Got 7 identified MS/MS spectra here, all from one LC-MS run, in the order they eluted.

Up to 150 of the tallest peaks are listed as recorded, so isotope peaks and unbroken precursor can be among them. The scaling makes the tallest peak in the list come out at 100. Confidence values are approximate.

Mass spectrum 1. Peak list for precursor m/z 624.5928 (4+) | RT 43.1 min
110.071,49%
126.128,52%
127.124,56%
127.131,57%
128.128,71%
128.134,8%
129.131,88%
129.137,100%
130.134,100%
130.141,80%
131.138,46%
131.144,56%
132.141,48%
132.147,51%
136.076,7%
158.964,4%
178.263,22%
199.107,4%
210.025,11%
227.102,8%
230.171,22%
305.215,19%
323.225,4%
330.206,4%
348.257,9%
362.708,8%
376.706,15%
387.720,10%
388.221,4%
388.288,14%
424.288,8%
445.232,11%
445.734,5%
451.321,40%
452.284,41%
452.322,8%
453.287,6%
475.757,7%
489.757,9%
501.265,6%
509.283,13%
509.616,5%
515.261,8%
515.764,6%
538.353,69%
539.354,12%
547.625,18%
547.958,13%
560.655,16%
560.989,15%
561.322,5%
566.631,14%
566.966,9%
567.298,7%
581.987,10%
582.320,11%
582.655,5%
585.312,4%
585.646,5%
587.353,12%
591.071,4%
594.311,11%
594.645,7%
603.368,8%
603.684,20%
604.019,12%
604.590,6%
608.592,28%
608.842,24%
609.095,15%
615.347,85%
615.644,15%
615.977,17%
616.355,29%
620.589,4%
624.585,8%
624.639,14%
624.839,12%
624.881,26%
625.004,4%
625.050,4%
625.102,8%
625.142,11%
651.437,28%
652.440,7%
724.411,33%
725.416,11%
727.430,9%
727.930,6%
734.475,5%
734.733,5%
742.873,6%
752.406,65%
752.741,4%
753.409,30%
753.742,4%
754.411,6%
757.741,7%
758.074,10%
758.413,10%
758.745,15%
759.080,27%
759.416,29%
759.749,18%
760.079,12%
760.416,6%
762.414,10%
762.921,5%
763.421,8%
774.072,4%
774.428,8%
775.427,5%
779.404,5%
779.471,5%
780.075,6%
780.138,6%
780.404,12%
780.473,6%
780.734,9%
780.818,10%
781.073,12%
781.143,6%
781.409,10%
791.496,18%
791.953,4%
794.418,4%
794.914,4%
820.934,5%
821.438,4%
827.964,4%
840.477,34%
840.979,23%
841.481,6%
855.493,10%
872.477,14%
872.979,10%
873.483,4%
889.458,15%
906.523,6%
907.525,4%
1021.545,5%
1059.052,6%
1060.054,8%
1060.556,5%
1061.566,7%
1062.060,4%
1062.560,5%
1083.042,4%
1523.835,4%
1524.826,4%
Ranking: {"[TMTpro]-FYHPEK[TMTpro]DDGM[Oxidation]LSK[TMTpro]": "99%"}
Modifications: a TMTpro tag on the N-terminus, a TMTpro tag on K6, oxidation on M10 and a TMTpro tag on K13 | Calculated mass: 2494.3348 Da | Taxon: Mus musculus | Observed mass: 2494.342 Da
Ion assignments:
imm. H 110.071
reporter 126.128
reporter 127.124
reporter 127.131
reporter 128.128
reporter 128.134
reporter 129.131
reporter 129.137
reporter 130.134
reporter 130.141
reporter 131.138
reporter 131.144
reporter 132.141
reporter 132.147
imm. Y 136.076
internal-PE-CO 199.107
internal-PE 227.102
cleaved tag 305.215
b3++ 376.706
a1 424.288
y1 451.321
b1 452.284
y1 iso1 452.322
b1 iso1 453.287
b5++ 489.757
b7+++ 509.283
b7+++ iso1 509.616
y2 538.353
y2 iso1 539.354
b8+++ 547.625
b8+++ iso1 547.958
b9+++ 566.631
b9+++ iso1 566.966
b9+++ iso2 567.298
y10+++ 581.987
y10+++ iso1 582.320
y10+++ iso2 582.655
a2 587.353
p-CH4SO++++ 608.592
p-CH4SO++++ iso1 608.842
p-CH4SO++++ iso2 609.095
b2 615.347
b10+++ 615.644
b10+++ iso1 615.977
b2 iso1 616.355
y3 651.437
y3 iso1 652.440
a3 724.411
a3 iso1 725.416
y4-CH4SO 734.475
b3 752.406
b3 iso1 753.409
b3 iso2 754.411
internal-PEK[TMTpro]D 774.428
internal-PEK[TMTpro]D iso1 775.427
y5-CH4SO 791.496
b8++ 820.934
b8++ iso1 821.438
y10-CH4SO++ 840.477
y10-CH4SO++ iso1 840.979
y10-CH4SO++ iso2 841.481
y5 855.493
y10++ 872.477
y10++ iso1 872.979
y10++ iso2 873.483
internal-PEK[TMTpro]DD 889.458
y6-CH4SO 906.523
y6-CH4SO iso1 907.525
y7-CH4SO 1021.545

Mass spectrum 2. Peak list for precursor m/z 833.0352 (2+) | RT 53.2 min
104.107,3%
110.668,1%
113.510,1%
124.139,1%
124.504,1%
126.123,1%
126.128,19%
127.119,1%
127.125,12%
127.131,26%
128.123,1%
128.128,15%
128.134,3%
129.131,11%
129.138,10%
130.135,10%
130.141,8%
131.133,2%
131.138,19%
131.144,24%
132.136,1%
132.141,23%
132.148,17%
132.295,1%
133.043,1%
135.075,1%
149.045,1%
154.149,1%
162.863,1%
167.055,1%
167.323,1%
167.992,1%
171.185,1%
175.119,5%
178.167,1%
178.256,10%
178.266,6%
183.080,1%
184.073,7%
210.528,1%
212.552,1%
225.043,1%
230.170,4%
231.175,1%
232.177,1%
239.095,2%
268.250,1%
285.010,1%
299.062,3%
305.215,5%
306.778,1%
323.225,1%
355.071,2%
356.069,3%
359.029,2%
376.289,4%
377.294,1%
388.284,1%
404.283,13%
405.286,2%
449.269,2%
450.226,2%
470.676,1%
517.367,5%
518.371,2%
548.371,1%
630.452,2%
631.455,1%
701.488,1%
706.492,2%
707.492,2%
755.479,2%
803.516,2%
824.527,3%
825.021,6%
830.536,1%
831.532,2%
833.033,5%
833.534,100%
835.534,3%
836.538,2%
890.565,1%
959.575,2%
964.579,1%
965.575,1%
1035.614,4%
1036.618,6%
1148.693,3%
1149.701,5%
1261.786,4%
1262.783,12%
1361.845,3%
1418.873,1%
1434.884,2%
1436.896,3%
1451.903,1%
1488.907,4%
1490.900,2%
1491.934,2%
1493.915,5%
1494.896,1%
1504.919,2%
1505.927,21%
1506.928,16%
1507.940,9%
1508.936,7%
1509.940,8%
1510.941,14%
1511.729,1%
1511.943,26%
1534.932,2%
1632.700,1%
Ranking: {"[TMTpro]-VLIAEEVK[TMTpro]R": "99%"}
Modifications: a TMTpro tag on the N-terminus and a TMTpro tag on K8 | Calculated mass: 1664.0482 Da | Taxon: Mus musculus | Observed mass: 1664.056 Da
Ion assignments:
reporter 126.123
reporter 126.128
reporter 127.119
reporter 127.125
reporter 127.131
reporter 128.123
reporter 128.128
reporter 128.134
reporter 129.131
reporter 129.138
reporter 130.135
reporter 130.141
reporter 131.133
reporter 131.138
reporter 131.144
reporter 132.136
reporter 132.141
reporter 132.148
y1 175.119
cleaved tag 305.215
a1 376.289
a1 iso1 377.294
b1 404.283
b1 iso1 405.286
b2 517.367
b2 iso1 518.371
b3 630.452
b3 iso1 631.455
b4 701.488
y3 706.492
y3 iso1 707.492
p-NH3++ 824.527
b5 830.536
p++ 833.033
y4 835.534
y4 iso1 836.538
b6 959.575
y5 964.579
y5 iso1 965.575
y6 1035.614
y7 1148.693
y8 1261.786

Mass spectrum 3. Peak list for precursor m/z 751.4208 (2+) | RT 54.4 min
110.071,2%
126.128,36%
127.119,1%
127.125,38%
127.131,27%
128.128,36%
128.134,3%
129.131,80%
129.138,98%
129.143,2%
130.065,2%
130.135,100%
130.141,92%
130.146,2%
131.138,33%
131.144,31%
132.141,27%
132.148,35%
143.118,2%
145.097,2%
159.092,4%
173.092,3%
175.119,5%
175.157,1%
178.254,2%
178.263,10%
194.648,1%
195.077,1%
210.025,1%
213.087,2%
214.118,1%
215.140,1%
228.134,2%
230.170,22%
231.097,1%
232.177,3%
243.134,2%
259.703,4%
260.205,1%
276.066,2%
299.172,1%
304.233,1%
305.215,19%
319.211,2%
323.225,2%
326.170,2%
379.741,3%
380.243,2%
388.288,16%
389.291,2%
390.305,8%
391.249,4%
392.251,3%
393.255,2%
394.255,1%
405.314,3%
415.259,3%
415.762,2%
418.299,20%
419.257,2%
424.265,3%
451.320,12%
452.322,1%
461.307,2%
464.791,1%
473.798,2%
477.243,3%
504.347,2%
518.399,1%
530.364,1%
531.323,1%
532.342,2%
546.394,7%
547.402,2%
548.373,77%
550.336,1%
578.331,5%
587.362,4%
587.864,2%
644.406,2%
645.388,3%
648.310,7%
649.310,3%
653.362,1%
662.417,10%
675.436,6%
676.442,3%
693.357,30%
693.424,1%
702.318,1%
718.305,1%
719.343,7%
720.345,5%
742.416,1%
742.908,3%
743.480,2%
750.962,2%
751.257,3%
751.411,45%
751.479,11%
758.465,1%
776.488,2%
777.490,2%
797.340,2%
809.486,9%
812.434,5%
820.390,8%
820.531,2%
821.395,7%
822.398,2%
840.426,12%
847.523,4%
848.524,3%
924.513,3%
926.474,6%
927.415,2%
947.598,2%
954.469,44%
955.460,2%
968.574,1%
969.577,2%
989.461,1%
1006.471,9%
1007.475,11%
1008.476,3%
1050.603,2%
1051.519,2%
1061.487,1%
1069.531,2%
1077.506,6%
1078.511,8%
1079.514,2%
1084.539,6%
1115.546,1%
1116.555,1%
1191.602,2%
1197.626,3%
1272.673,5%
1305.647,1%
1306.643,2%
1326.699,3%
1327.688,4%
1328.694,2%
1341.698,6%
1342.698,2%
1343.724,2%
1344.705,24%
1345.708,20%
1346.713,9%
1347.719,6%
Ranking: {"[TMTpro]-LC[Carbamidomethyl]DFNPK[TMTpro]": "99%"}
Modifications: a TMTpro tag on the N-terminus, carbamidomethylation on C2 and a TMTpro tag on K7 | Calculated mass: 1500.8256 Da | Observed mass: 1500.827 Da
Ion assignments:
reporter 126.128
reporter 127.119
reporter 127.125
reporter 127.131
reporter 128.128
reporter 128.134
reporter 129.131
reporter 129.138
reporter 129.143
reporter 130.135
reporter 130.141
reporter 130.146
reporter 131.138
reporter 131.144
reporter 132.141
reporter 132.148
internal-C[Carbamidomethyl]D 276.066
cleaved tag 305.215
a1 390.305
b1 418.299
y1 451.320
y1 iso1 452.322
y2-H2O 530.364
y2 548.373
a2 550.336
b2 578.331
y3-H2O 644.406
y3-NH3 645.388
y3 662.417
b3 693.357
p-H2O++ 742.416
p-NH3++ 742.908
y4 809.486
a4 812.434
b4 840.426
y5 924.513
a5 926.474
b5 954.469
b6 1051.519
y6 1084.539

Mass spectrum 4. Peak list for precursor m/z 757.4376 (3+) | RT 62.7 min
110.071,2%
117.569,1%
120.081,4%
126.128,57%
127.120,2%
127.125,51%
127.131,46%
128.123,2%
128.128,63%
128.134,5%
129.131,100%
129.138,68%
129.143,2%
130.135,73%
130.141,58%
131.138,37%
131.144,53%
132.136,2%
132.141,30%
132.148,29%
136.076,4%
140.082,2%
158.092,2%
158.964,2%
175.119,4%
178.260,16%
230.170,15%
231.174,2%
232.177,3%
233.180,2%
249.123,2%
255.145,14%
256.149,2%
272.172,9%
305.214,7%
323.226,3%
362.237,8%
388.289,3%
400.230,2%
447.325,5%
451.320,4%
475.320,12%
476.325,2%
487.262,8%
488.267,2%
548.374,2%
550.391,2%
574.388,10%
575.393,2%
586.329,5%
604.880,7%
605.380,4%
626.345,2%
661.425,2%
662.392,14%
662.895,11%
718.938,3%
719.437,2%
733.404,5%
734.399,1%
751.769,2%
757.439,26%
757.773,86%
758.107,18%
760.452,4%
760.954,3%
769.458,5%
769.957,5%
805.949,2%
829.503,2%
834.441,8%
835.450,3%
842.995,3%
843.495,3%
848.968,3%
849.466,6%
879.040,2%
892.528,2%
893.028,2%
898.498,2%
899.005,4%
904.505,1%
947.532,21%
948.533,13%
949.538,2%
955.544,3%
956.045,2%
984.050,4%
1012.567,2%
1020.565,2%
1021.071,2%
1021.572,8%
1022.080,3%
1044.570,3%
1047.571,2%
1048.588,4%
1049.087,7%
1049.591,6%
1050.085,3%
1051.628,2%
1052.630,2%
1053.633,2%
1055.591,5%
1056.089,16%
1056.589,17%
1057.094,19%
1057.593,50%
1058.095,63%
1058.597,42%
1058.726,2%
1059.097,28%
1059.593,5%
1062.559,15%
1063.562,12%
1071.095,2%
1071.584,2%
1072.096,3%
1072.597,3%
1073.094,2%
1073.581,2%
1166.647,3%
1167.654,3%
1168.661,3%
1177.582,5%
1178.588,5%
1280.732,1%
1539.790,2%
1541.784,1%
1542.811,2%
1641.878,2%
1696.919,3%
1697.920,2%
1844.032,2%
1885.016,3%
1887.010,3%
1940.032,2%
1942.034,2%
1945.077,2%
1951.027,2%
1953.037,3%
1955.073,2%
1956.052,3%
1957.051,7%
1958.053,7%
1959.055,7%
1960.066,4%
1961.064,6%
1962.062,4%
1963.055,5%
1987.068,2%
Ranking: {"[TMTpro]-GIVSK[TMTpro]DDITFVSGAPR": "99%"}
Modifications: a TMTpro tag on the N-terminus and a TMTpro tag on K5 | Calculated mass: 2269.2927 Da | Taxon: Mus musculus | Observed mass: 2269.291 Da
Ion assignments:
imm. F 120.081
reporter 126.128
reporter 127.120
reporter 127.125
reporter 127.131
reporter 128.123
reporter 128.128
reporter 128.134
reporter 129.131
reporter 129.138
reporter 129.143
reporter 130.135
reporter 130.141
reporter 131.138
reporter 131.144
reporter 132.136
reporter 132.141
reporter 132.148
y1-NH3 158.092
y1 175.119
internal-TF 249.123
y2-NH3 255.145
y2-NH3 iso1 256.149
y2 272.172
cleaved tag 305.214
b1 362.237
y4 400.230
a2 447.325
b2 475.320
b2 iso1 476.325
y5 487.262
y5 iso1 488.267
b3 574.388
b3 iso1 575.393
y6 586.329
b6++ 604.880
b6++ iso1 605.380
b4 661.425
b7++ 662.392
b7++ iso1 662.895
b8++ 718.938
b8++ iso1 719.437
y7 733.404
p-NH3+++ 751.769
p+++ 757.439
b9-H2O++ 760.452
b9-H2O++ iso1 760.954
b9++ 769.458
b9++ iso1 769.957
y8 834.441
y8 iso1 835.450
b10++ 842.995
b10++ iso1 843.495
y13++ 848.968
y13++ iso1 849.466
b11++ 892.528
b11++ iso1 893.028
y14++ 898.498
y14++ iso1 899.005
y9 947.532
y9 iso1 948.533
y9 iso2 949.538
b13-H2O++ 955.544
b13-H2O++ iso1 956.045
b15++ 1048.588
b15++ iso1 1049.087
b15++ iso2 1049.591
b15++ iso3 1050.085
y10 1062.559
y10 iso1 1063.562
y11 1177.582
y11 iso1 1178.588
y13 1696.919
y13 iso1 1697.920

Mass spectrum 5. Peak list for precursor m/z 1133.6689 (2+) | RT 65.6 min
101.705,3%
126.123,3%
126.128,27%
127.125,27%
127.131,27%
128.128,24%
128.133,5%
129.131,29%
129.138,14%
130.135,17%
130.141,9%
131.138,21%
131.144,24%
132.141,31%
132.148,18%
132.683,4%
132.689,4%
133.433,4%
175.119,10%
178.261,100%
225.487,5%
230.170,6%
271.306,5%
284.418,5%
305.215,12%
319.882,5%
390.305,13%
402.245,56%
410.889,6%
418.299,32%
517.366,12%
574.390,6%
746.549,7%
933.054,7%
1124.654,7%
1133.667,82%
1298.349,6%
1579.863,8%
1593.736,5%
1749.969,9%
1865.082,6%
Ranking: {"[TMTpro]-LVGLTGTK[TMTpro]EEIDGVAR": "90%"}
Modifications: a TMTpro tag on the N-terminus and a TMTpro tag on K8 | Calculated mass: 2265.3189 Da | Taxon: Mus musculus | Observed mass: 2265.323 Da
Ion assignments:
reporter 126.123
reporter 126.128
reporter 127.125
reporter 127.131
reporter 128.128
reporter 128.133
reporter 129.131
reporter 129.138
reporter 130.135
reporter 130.141
reporter 131.138
reporter 131.144
reporter 132.141
reporter 132.148
y1 175.119
cleaved tag 305.215
a1 390.305
y4 402.245
b1 418.299
b2 517.366
b3 574.390
b12++ 933.054
p-H2O++ 1124.654
p++ 1133.667
y12 1579.863
y14 1749.969
b12 1865.082

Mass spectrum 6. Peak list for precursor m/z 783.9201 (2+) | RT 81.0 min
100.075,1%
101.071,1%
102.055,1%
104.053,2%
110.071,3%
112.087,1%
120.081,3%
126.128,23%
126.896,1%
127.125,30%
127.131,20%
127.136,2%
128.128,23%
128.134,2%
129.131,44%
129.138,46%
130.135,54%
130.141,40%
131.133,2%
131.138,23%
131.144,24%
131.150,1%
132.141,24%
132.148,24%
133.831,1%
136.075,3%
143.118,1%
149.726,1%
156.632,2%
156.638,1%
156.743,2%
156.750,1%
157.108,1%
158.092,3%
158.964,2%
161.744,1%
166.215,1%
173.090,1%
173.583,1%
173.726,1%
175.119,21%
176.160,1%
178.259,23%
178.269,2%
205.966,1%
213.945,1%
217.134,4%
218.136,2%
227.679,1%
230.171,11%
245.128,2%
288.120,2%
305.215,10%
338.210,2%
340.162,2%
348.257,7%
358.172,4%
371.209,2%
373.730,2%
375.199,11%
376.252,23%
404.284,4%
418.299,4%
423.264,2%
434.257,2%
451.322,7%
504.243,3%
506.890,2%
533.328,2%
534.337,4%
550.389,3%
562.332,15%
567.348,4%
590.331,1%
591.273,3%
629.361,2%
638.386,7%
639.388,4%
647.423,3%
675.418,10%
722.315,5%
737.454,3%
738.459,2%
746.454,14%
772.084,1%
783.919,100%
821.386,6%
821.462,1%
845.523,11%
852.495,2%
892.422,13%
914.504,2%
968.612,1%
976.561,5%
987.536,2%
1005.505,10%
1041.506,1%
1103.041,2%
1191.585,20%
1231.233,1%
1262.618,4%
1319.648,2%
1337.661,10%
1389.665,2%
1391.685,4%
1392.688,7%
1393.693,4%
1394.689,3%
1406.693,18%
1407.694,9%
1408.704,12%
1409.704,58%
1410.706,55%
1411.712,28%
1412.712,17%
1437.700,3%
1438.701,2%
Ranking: {"[TMTpro]-AWIAVMSEAER": "99%"}
Modifications: a TMTpro tag on the N-terminus | Calculated mass: 1565.8197 Da | Taxon: Mus musculus | Observed mass: 1565.826 Da
Ion assignments:
imm. E 102.055
imm. M 104.053
imm. R-NH3 112.087
reporter 126.128
reporter 127.125
reporter 127.131
reporter 127.136
reporter 128.128
reporter 128.134
reporter 129.131
reporter 129.138
reporter 130.135
reporter 130.141
reporter 131.133
reporter 131.138
reporter 131.144
reporter 131.150
reporter 132.141
reporter 132.148
y1-H2O 157.108
y1-NH3 158.092
y1 175.119
internal-SEA 288.120
cleaved tag 305.215
a1 348.257
y3-NH3 358.172
internal-WIA 371.209
y3 375.199
b1 376.252
y4 504.243
a2 534.337
b2 562.332
y5 591.273
a3 647.423
b3 675.418
y6 722.315
b4 746.454
p++ 783.919
y7 821.386
b5 845.523
y8 892.422
b6 976.561
y9 1005.505
y10 1191.585

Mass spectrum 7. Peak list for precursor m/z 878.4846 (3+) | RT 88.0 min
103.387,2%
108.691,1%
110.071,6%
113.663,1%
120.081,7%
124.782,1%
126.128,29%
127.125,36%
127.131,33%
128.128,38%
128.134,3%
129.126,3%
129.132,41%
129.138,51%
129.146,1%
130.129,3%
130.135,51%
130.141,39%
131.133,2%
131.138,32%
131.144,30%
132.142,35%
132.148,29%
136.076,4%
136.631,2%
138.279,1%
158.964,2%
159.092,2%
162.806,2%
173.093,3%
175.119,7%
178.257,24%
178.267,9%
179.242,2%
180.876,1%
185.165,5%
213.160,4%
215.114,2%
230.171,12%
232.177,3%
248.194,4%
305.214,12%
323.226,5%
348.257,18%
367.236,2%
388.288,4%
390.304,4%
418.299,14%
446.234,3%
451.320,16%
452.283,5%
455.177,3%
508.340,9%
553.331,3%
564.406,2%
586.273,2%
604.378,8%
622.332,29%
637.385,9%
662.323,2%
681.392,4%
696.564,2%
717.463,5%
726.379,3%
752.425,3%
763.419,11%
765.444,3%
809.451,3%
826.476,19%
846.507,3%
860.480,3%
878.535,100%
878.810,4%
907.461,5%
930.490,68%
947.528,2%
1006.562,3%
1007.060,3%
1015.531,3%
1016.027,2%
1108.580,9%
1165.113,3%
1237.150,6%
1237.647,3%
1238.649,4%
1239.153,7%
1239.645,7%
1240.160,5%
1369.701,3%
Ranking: {"[TMTpro]-LWIEFDGEK[TMTpro]GLDYGGVAR": "90%"}
Modifications: a TMTpro tag on the N-terminus and a TMTpro tag on K9 | Calculated mass: 2632.4146 Da | Taxon: Mus musculus | Observed mass: 2632.432 Da
Ion assignments:
imm. F 120.081
reporter 126.128
reporter 127.125
reporter 127.131
reporter 128.128
reporter 128.134
reporter 129.126
reporter 129.132
reporter 129.138
reporter 129.146
reporter 130.129
reporter 130.135
reporter 130.141
reporter 131.133
reporter 131.138
reporter 131.144
reporter 132.142
reporter 132.148
imm. Y 136.076
imm. W 159.092
y1 175.119
cleaved tag 305.214
a1 390.304
b1 418.299
b2 604.378
y6 622.332
b3 717.463
y12++ 763.419
b4 846.507
y9 907.461
b12++ 1006.562
b12++ iso1 1007.060
y16++ 1015.531
y16++ iso1 1016.027

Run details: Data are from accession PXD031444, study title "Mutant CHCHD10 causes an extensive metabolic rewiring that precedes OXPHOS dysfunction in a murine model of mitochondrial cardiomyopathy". The sample originates from Mus musculus. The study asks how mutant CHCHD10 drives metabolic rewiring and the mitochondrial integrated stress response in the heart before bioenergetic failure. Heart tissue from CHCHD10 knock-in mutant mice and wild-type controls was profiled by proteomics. Recorded for this sample: material: heart. Digestion was done with trypsin. Setup: Orbitrap Fusion Lumos, HCD.